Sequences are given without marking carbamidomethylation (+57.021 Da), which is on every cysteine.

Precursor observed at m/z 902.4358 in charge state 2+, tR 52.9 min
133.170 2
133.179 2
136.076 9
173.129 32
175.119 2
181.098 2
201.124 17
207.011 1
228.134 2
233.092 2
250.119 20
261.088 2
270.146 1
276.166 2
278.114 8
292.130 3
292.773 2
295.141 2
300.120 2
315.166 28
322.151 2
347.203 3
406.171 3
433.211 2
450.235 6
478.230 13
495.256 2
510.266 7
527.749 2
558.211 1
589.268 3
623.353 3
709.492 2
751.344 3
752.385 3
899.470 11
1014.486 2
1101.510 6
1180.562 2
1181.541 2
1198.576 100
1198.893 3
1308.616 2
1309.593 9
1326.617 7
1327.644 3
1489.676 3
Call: SLNYQPSDFEIYATR - 0.99
PTMs: none
Formula: C81H118N20O27
Mass error: +5.3 ppm
Share of listed intensity explained: 90%
Observed mass: 1802.857 Da
Stretches of unproven order: S1-L2
Fragment matches:
1198.58 y10
173.13 a2
315.17 b3
250.12 int. NY-28
201.12 b2
478.23 b4
899.47 y7
136.08 imm Y
1309.59 y11-17
278.11 int. NY
510.27 y4
1326.62 y11
1101.51 y9
450.24 y7^2
1489.68 y12
623.35 y5
406.17 int. NYQ
589.27 b5-17
347.20 y3
752.39 y6
292.13 int. YQ
1180.56 y10-18
1014.49 y8
1308.62 y11-18
300.12 int. PSD
228.13 int. LN
1181.54 y10-17
175.12 y1
276.17 y2

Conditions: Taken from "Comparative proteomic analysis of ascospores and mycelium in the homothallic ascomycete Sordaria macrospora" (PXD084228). Sampled organism(s): Sordaria macrospora. Sample conditions: genotype: wild type; medium: SWG medium. The digestion used trypsin. Acquisition details: instrument Q Exactive HF, fragmentation HCD.